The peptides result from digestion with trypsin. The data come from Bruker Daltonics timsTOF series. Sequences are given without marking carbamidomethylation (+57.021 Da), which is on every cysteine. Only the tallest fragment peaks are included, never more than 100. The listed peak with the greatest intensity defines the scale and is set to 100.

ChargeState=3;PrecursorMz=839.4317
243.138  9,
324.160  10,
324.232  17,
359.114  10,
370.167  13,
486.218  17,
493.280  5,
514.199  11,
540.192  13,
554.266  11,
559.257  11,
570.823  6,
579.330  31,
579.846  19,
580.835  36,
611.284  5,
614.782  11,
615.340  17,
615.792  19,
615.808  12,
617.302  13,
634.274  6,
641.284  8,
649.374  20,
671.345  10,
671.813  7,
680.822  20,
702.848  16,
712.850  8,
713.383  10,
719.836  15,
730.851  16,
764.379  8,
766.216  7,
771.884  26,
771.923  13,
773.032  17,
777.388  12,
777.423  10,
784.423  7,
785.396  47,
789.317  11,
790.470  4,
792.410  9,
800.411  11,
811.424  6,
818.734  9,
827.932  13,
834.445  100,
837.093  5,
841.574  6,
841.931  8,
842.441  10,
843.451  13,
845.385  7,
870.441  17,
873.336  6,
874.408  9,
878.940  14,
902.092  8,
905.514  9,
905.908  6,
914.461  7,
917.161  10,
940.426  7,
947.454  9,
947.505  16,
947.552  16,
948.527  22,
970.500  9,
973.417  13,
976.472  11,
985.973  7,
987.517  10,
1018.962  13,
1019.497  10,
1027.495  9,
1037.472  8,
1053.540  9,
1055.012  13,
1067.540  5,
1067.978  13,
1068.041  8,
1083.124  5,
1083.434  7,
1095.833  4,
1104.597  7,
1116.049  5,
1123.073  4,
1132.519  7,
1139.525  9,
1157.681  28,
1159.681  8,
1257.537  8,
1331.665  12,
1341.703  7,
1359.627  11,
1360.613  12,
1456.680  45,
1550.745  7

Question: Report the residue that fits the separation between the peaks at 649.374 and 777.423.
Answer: Subtraction gives 128.049, which matches the residue mass of glutamine (Q) (128.059).

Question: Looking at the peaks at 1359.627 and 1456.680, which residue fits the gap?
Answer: Taking the difference yields 97.053, in agreement with proline (P), residue mass 97.053.

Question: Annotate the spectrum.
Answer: y5 649.374, y6 777.423, y7 834.445, y10 1157.681, y10 2+ 579.330, b4 486.218, b6 713.383, b7 784.423, b11 2+ 615.792, b12 1359.627, b13 1456.680, b14 2+ 785.396, b15 2+ 841.931, b16 2+ 870.441, b20 2+ 1123.073, y10-NH3 2+ 570.823, b12-NH3 2+ 671.813, b13-H2O 2+ 719.836, b18-NH3 2+ 976.472

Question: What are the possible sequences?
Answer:
#1 LDQEKVATTDEEPILGQTYLPR | 99%

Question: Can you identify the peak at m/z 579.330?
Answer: That peak, m/z 579.330, is y10 2+: the last 10 residues (PILGQTYLPR), charge 2+.